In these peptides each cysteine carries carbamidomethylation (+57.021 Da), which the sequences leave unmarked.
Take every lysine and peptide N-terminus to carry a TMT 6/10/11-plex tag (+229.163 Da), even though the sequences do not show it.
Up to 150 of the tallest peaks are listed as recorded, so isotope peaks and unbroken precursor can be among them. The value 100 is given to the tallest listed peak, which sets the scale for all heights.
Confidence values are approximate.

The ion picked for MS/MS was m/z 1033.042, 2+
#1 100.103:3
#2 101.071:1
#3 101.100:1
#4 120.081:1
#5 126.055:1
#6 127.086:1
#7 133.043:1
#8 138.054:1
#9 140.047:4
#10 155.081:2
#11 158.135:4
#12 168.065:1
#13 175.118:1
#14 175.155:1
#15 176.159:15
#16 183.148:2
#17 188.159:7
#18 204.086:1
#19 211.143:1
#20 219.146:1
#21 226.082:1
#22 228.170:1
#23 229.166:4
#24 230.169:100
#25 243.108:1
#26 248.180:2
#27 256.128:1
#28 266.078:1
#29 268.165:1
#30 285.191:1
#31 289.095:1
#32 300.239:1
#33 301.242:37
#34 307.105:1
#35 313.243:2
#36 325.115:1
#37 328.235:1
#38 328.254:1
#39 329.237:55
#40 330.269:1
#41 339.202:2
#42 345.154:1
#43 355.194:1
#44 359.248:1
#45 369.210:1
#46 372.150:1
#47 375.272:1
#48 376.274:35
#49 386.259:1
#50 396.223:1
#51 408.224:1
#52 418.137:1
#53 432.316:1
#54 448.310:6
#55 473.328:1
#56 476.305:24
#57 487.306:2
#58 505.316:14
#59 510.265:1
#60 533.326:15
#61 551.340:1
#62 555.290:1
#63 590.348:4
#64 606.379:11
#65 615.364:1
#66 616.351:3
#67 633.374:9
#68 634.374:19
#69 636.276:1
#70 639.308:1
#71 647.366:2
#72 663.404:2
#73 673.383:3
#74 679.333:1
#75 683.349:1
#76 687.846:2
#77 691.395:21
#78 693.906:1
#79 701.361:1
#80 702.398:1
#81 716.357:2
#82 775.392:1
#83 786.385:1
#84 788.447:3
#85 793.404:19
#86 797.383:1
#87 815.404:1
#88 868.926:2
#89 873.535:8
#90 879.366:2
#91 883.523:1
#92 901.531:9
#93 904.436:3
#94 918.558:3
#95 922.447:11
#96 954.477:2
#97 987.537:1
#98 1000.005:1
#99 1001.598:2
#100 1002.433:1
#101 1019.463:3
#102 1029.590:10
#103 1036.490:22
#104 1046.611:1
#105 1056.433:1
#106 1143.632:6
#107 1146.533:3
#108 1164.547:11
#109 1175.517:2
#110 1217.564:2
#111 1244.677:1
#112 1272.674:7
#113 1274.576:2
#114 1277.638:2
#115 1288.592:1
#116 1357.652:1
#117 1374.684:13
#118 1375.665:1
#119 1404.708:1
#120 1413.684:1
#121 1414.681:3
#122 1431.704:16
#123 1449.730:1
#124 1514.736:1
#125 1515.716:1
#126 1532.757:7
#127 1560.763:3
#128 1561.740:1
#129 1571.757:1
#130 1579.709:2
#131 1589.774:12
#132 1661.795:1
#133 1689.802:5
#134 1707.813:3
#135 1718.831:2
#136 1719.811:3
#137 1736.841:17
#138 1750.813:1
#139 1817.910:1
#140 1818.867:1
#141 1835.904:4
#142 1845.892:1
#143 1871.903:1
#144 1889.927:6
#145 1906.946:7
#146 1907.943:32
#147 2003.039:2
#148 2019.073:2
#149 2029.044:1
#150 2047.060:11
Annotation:
- 376.274: y1
- 505.316: y2
- 633.374: y3
- 793.404: y4
- 922.447: y5
- 1036.490: y6
- 1164.547: y7
- 1277.638: y8
- 1374.684: y9
- 687.846: y9++
- 1431.704: y10
- 716.357: y10++
- 1532.757: y11
- 1589.774: y12
- 1736.841: y13
- 868.926: y13++
- 329.237: b1
- 476.305: b2
- 533.326: b3
- 634.374: b4
- 691.395: b5
- 788.447: b6
- 901.531: b7
- 1029.590: b8
- 1143.632: b9
- 1272.674: b10
- 1560.763: b12
- 1689.802: b13
- 359.248: y1-NH3
- 487.306: y2-H2O
- 615.364: y3-H2O
- 616.351: y3-NH3
- 775.392: y4-H2O
- 904.436: y5-H2O
- 1019.463: y6-NH3
- 1146.533: y7-H2O
- 1357.652: y9-NH3
- 679.333: y9-NH3++
- 1413.684: y10-H2O
- 1514.736: y11-H2O
- 1515.716: y11-NH3
- 1571.757: y12-H2O
- 786.385: y12-H2O++
- 1718.831: y13-H2O
- 1719.811: y13-NH3
- 673.383: b5-H2O
- 883.523: b7-H2O
- 301.242: a1
- 448.310: a2
- 606.379: a4
- 663.404: a5
- 873.535: a7
- 1001.598: a8
- 1244.677: a10
- 127.086: internal-GP-CO
- 155.081: internal-GP
- 183.148: internal-PL-CO
- 211.143: internal-PL
- 243.108: internal-QN
- 256.128: internal-TGP
- 268.165: internal-GPL
- 289.095: internal-CQ
- 339.202: internal-PLQ
- 369.210: internal-TGPL
- 372.150: internal-QNE
- 396.223: internal-GPLQ
- 418.137: internal-ECQ
- 101.071: immonium Q
- 120.081: immonium F
- 133.043: immonium C(cam)
- 230.169: whole tag
Suggested sequence: VFGTGPLQNECQEK (almost certain, 99%)
Modifications: only the fixed ones
Matched intensity: 77%
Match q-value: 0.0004
Protein's organism: Nematostella vectensis
Measured neutral mass: 2064.069 Da

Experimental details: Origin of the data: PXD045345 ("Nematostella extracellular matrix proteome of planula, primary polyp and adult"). Source species: Nematostella vectensis. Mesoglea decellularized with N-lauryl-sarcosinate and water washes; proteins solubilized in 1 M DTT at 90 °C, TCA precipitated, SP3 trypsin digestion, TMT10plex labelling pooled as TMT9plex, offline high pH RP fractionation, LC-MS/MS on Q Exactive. Conditions of this sample: material: decellularized mesoglea (extracellular matrix). Proteolysis: trypsin. The instrument in this experiment was Q Exactive.